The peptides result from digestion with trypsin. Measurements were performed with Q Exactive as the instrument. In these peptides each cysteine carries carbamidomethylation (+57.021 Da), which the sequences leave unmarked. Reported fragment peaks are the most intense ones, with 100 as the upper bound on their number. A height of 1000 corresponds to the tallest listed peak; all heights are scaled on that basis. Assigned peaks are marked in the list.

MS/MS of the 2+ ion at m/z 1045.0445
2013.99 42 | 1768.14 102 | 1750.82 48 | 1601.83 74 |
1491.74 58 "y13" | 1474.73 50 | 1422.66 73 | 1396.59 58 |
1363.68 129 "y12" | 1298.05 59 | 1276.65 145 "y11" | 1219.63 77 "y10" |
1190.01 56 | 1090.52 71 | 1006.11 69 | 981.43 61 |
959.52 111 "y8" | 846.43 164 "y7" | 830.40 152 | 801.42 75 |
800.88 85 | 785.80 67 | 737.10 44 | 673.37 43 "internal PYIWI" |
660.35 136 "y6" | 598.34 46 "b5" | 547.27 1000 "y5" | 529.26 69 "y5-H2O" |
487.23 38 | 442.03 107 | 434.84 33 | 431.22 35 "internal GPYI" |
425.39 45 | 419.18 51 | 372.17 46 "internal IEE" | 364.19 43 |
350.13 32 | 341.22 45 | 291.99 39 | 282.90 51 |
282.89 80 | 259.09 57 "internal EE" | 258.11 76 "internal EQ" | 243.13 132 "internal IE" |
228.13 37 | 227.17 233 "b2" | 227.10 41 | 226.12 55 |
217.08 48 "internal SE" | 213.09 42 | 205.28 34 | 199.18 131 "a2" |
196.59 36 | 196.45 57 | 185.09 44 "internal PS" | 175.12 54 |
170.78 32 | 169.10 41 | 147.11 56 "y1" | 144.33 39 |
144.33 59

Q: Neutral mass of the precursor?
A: 2088.074 Da, i.e. (m/z − 1.00728) × 2.

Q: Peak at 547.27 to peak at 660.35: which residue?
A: The step is 113.08; leucine or isoleucine (L/I) has residue mass 113.08 and matches it.

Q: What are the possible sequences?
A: LIIEEQSGPYIWIPSSEK
Reliability: 0.99

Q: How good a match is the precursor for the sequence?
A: That is an error of -1.7 ppm, since the calculated m/z is 1045.0462.

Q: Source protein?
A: Discs large MAGUK scaffold protein 3 (DLG3, A0A671UMS3), residues 869 to 886.

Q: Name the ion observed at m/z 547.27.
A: m/z 547.27 is y5: the last 5 residues (PSSEK), charge 1+.